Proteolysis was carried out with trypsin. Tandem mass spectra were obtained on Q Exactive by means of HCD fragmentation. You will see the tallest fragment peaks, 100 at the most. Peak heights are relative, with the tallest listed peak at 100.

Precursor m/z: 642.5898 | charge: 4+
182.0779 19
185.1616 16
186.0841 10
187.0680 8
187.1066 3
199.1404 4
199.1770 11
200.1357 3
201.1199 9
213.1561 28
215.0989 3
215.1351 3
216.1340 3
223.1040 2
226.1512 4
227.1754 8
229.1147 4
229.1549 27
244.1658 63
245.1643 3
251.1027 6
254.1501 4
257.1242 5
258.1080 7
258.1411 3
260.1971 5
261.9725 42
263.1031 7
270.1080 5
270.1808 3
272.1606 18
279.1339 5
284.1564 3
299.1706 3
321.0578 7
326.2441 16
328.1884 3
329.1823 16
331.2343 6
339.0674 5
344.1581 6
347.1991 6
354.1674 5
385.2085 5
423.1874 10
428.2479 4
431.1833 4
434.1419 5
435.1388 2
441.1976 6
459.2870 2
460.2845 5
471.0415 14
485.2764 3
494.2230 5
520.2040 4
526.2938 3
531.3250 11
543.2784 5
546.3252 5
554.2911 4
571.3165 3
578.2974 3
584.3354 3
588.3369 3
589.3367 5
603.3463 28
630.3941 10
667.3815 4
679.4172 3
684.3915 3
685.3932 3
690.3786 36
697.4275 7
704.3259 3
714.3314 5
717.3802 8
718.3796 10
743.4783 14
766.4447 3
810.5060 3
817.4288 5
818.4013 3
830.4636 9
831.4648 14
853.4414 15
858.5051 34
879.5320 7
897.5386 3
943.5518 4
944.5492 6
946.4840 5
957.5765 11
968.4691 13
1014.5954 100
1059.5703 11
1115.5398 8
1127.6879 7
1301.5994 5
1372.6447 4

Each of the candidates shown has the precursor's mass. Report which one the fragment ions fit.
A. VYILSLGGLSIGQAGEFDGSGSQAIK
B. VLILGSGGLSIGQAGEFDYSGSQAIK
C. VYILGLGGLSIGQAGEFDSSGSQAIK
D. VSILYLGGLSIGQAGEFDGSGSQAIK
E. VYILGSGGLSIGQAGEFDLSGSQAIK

(B)

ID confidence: 0.99
Assigned peaks:
m/z 257.1242: internal GQA
m/z 258.1080: internal AGE
m/z 260.1971: y2
m/z 299.1706: internal IGQ
m/z 326.2441: b3
m/z 331.2343: y3
m/z 344.1581: internal GSQA
m/z 546.3252: y5
m/z 603.3463: y6
m/z 679.4172: b8-18
m/z 690.3786: y7
m/z 697.4275: b8
m/z 810.5060: b9
m/z 853.4414: y8
m/z 879.5320: b10-18
m/z 897.5386: b10
m/z 968.4691: y9
m/z 1115.5398: y10
m/z 1301.5994: y12
m/z 1372.6447: y13